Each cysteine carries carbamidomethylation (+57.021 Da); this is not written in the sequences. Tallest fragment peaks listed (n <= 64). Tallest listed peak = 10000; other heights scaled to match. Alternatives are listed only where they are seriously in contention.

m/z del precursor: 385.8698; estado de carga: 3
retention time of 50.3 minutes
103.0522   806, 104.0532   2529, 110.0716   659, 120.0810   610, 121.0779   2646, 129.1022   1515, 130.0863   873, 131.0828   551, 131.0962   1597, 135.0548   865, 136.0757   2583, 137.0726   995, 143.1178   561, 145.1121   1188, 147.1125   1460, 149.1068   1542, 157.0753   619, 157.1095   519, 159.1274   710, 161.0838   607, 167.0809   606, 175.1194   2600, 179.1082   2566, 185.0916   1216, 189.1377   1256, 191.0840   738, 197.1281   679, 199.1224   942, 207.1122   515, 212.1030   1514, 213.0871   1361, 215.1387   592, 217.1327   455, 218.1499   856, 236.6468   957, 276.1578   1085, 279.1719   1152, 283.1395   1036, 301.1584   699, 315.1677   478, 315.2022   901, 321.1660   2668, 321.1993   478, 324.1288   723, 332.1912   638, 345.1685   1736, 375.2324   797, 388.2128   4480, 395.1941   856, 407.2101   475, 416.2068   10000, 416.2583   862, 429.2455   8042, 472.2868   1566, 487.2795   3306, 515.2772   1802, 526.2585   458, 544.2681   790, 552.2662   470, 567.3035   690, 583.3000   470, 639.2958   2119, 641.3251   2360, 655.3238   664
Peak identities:
  147.1125 y1 +K
  218.1499 y2 +A
  332.1912 y3 +N
  429.2455 y4 +P
  544.2681 y5 +D
  641.3251 y6 +P
  321.1660 y6(2+)
  345.1685 b3 +RGM
  416.2068 b4 +A
  515.2772 b5 +V
  129.1022 y1-18
  130.0863 y1-17
  315.1677 y3-17
  526.2585 y5-18
  388.2128 a4
  487.2795 a5
  283.1395 internal PNA
  104.0532 M immonium
Proposed peptide: RGMAVPDPNAK
Conf.: 0.99
Theoretical neutral mass: 1154.5866 Da | Mass error: +0.8 ppm | Intensity explained: 49% | Cleavages seen: 8 of 10 | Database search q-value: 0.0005 | Precursor neutral mass: 1154.588 Da | Order taken from the database: R1-M3

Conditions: Derived from Physcomitrium patens. Recorded for this sample: material: protonema; treatment: low light; mixed genotypes: wild type background (plastid roGFP2 sensor line) and gr1 knockout. The sample was digested using trypsin. Which instrument and fragmentation? Q Exactive and HCD.